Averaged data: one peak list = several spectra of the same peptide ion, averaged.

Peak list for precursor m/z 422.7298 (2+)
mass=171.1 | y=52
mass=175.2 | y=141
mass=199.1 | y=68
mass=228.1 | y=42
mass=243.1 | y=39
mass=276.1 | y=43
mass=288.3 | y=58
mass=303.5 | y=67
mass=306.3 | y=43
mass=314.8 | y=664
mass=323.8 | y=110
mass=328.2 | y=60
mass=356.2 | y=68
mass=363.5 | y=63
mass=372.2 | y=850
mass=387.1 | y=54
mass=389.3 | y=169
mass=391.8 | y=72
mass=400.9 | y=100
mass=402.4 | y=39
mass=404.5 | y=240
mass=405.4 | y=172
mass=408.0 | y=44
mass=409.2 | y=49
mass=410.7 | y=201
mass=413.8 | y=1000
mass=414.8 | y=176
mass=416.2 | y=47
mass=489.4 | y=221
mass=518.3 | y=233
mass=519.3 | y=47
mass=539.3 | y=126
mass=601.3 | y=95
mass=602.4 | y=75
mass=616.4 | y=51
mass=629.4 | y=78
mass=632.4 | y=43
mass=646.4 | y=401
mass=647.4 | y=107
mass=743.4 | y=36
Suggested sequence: TPQETIR
Conf.: very strong, 99%
Modified residues: none
Theoretical neutral mass: 843.4450 Da
Backbone bonds with an ion: 6 of 6
Source protein: Ribosome biogenesis protein enp2 homolog (enp2, O74879)
Location: 578-584
Order taken from the database: none
Peaks accounted for: 171.1 = a2+, 175.2 = y1+, 199.1 = b2+, 288.3 = y2+, 314.8 = y5-H2O++, 323.8 = y5++, 372.2 = y6++, 389.3 = y3+, 413.8 = p-H2O++, 518.3 = y4+, 519.3 = y4+ 13C, 539.3 = b5-H2O+, 629.4 = y5-NH3+, 646.4 = y5+, 647.4 = y5+ 13C, 743.4 = y6+

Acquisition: Organism: Schizosaccharomyces pombe. MS2 fragmentation method: CID. Fragments were measured at unit resolution, so match them within 0.5 m/z.